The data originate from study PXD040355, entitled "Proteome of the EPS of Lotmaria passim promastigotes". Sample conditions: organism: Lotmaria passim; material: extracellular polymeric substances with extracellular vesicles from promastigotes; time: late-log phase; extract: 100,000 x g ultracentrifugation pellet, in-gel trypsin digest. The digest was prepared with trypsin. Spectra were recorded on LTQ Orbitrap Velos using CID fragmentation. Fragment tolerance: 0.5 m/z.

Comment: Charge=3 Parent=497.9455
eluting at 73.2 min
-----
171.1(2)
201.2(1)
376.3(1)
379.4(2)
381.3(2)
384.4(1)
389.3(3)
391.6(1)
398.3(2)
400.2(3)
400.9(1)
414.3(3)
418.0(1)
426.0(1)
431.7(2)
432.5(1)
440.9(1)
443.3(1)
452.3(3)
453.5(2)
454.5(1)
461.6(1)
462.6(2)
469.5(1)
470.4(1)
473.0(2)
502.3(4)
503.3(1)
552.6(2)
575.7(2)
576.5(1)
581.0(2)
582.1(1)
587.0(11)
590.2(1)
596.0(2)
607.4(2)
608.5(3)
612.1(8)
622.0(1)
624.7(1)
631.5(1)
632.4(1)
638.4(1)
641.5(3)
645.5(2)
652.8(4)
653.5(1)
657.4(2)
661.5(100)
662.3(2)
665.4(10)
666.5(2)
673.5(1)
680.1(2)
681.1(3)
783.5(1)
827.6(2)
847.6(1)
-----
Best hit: GIVKDQWYILEK
Chance of being right: 99%
Modifications: none
Calculated mass: 1490.8133 Da
Mass error: +0.9 ppm
Precursor neutral mass: 1490.815 Da
Explained peaks: 389.3 y3, 398.3 b4, 414.3 b7^2, 502.3 y4, 503.3 y4 13C, 612.1 y9^2, 641.5 b6, 661.5 y10^2, 665.4 y5, 666.5 y5 13C